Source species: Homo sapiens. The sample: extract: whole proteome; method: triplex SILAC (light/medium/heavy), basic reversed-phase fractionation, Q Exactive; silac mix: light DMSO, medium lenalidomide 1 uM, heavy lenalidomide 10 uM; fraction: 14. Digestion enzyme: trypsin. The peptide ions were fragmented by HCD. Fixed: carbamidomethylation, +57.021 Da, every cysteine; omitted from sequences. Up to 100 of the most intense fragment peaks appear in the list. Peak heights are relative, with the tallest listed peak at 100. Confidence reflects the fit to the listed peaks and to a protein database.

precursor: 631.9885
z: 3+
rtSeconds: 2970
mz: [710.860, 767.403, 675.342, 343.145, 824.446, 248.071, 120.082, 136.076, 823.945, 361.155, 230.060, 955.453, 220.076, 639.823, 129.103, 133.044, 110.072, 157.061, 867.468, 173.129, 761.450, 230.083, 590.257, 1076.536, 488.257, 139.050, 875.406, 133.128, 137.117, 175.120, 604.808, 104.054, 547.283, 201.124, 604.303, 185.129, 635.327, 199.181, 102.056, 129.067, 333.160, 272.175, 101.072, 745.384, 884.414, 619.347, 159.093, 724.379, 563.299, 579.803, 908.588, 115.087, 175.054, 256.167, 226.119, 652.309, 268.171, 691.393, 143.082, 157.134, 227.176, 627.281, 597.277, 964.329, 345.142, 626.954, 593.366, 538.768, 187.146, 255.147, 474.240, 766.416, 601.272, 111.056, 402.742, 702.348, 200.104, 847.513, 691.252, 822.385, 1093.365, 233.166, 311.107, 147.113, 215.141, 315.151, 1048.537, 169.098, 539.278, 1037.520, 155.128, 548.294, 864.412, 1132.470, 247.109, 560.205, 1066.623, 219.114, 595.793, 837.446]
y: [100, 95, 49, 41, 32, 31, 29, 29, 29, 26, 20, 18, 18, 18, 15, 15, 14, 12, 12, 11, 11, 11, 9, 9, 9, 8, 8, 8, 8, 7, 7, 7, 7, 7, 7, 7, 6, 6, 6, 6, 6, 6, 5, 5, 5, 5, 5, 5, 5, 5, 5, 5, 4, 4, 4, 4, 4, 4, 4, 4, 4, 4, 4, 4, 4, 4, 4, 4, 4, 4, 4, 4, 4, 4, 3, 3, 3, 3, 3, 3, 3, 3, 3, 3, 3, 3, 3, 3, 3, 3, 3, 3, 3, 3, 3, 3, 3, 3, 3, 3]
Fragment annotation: y1 175.120, y2 272.175, y9^2 547.283, y10^2 604.303, y11^2 639.823, y12^2 675.342, y13^2 710.860, y14^2 767.403, y15^2 823.945, y16^2 867.468, b2 248.071, b3 361.155, b4 474.240, y2-NH3 255.147, y6-NH3 745.384, y9-NH3 1076.536, y9-NH3^2 538.768, y10-NH3^2 595.793, y13-NH3^2 702.348, b2-H2O 230.060, b3-H2O 343.145, a1 133.044, a2 220.076, a3 333.160, internal AA-CO 115.087, internal AA 143.082, internal LA-CO 157.134, internal PA 169.098, internal SI-CO 173.129, internal LA 185.129, internal IL-CO 199.181, internal SI 201.124, internal IL 227.176, internal LAA 256.167, imm Y 136.076, y10^2 M+1 604.808, y15^2 M+1 824.446
Peptide call: CSILAAANPAYGRYNPR
Certainty: 0.99
Formula: C82H128N26O24S
Calculated mass: 1892.9316 Da
Explained intensity: 64%
Cleavages seen: 10 of 16
Protein: DNA replication licensing factor MCM7 (MCM7, P33993)
Species: Homo sapiens
Measured neutral mass: 1892.944 Da
Order not fixed by the main ion series: P9-N15